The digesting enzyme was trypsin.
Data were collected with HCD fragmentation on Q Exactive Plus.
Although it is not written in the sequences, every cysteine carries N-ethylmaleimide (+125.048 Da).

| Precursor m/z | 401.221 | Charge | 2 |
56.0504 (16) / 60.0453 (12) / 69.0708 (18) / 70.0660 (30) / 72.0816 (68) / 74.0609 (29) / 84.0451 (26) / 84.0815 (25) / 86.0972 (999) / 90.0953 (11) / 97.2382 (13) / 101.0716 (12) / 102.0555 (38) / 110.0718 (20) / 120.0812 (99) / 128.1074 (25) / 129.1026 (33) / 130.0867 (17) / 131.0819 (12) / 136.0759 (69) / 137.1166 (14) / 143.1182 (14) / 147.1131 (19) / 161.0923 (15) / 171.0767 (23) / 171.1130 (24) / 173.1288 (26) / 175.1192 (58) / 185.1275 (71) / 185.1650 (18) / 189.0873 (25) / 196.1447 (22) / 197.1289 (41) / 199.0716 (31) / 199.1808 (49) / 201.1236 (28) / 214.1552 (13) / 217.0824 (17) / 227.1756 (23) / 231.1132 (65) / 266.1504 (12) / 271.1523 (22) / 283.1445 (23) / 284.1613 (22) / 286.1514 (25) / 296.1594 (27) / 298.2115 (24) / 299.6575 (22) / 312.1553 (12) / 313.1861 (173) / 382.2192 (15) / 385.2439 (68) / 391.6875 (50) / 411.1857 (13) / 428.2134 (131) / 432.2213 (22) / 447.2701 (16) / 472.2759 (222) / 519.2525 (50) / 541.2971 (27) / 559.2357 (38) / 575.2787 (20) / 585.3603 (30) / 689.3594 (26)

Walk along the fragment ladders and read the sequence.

The precursor's neutral mass is 800.427 Da, given m/z 401.221 and charge 2+.

Stepping through the y ions from the C-terminus, beginning from water plus a proton (19.018):
y1 185.1275: +166.1097 = R(+10.01)
y2 298.2115: +113.0840 = L/I
y3 385.2439: +87.0324 = S
y4 472.2759: +87.0320 = S
y5 585.3603: +113.0844 = L/I
Beyond the last y ion, up to the whole peptide (MH+): 216.07 = perhaps D + T, or E + S (order unknown)

That gives (216.07 Da)LSSLR[Label:13C(6)15N(4)]; these steps do not settle the rest. Mass does not tell L from I, so L stands for either.

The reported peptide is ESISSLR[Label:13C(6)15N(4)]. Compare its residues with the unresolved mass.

- ES: calculated 216.075, observed 216.07
Total: 800.427 Da calculated, 800.427 Da from the precursor.

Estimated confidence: 99%
Ion assignments:
  86.10 immonium L/I
  472.28 y(4)+
  185.13 y(1)+
  385.24 y(3)+
  102.06 a(1)+
  199.07 b(2)-H2O+
  585.36 y(5)+
  201.12 internal SI
  173.13 internal SI-CO
  84.05 immonium E-H2O
  189.09 a(2)+
  298.21 y(2)+
  217.08 b(2)+
  60.05 immonium S
  312.16 b(3)-H2O+